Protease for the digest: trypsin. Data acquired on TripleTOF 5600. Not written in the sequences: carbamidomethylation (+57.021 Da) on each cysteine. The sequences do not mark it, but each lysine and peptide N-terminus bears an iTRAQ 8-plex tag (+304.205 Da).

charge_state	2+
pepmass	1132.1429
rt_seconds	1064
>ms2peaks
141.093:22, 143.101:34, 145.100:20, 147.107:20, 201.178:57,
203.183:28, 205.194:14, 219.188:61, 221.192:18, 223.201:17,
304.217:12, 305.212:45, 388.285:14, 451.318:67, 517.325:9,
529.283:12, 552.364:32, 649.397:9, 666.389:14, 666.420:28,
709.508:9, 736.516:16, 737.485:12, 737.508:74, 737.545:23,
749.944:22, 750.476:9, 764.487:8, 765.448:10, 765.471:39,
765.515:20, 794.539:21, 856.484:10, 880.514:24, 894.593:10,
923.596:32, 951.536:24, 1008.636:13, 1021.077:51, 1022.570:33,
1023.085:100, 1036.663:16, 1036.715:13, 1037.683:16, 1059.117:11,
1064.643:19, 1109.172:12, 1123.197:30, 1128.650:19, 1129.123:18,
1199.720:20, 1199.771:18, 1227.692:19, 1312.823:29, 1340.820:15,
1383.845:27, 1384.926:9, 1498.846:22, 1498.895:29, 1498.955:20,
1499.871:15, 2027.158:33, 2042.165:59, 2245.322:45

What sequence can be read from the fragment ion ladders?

A precursor at m/z 1132.1429 with charge 2+ means a neutral mass of 2262.271 Da.

y-ion ladder, read starting at the C-terminus, from H2O plus a proton (19.018):
y1 451.318: +432.300 = K(+304.21)
y2 552.364: +101.046 = T
y3 666.420: +114.056 = N
y4 765.471: +99.051 = V
y5 880.514: +115.043 = D
y6 951.536: +71.022 = A
y8 1227.692: +276.156 = perhaps L/I + Y (order unknown)
MH+ minus the last y ion: 1035.59 = an unassigned stretch

b series, read from the N-terminus, starting from a proton (1.007):
b1 737.508: +736.501 = K(+304.21) with the terminal +304.21
b2 794.539: +57.031 = G
b4 1036.663: +242.124 = perhaps E + L/I (order unknown)
b5 1199.720: +163.057 = Y
b6 1312.823: +113.103 = L/I
b7 1383.845: +71.022 = A

These singly charged ions give only part of the sequence: KG[242.124 Da]YLADVNTK. Any L could be I.

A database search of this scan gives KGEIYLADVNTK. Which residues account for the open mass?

242.124 = EI (calculated 242.127)
The whole peptide comes to 2262.335 Da, against 2262.271 measured.

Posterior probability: 99%
Peak labels: y1 (451.32), y2 (552.36), y3 (666.42), y4 (765.47), y5 (880.51), y6 (951.54), y7 (1064.64), y8 (1227.69), b1 (737.51), b2 (794.54), b4 (1036.66), b5 (1199.72), b6 (1312.82), b7 (1383.85), b8 (1498.90), b8++ (749.94), b10++ (856.48), a1 (709.51), whole tag (305.21)